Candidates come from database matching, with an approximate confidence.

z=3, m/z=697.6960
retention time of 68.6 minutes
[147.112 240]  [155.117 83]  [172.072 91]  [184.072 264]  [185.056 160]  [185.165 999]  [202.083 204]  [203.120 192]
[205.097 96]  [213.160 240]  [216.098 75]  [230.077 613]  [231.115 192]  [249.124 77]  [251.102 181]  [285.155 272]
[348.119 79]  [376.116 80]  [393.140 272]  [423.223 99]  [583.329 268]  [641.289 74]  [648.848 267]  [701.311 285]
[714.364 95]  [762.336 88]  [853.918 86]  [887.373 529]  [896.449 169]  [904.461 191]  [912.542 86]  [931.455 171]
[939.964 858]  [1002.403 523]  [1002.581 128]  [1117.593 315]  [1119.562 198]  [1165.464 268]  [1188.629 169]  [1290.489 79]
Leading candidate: VISSMEQKAPEEMAALTKK [90%]
Formula: C89H155N23O30S2
Calculated mass: 2090.0752 Da
Precursor error: -4.3 ppm
Share of listed intensity explained: 35%
Bonds covered: 5 of 18
Observed mass: 2090.066 Da
Fragment annotation: y1 at 147.112, y10 at 1117.593, y11 at 1188.629, y16++ at 896.449, y17++ at 939.964, b2 at 213.160, y17-NH3++ at 931.455, a2 at 185.165, int. SME at 348.119
Likely interfering peptide: NDYDGEYDFEK (2+, m/z 697.77): b2 at 230.077, b3 at 393.140, y3 at 423.223, y5 at 701.311, y7 at 887.373, y8 at 1002.403, y9 at 1165.464

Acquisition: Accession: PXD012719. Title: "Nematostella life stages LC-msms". The sample comes from Nematostella vectensis. Digest: trypsin. The measurements used Q Exactive as the mass spectrometer and HCD for fragmentation.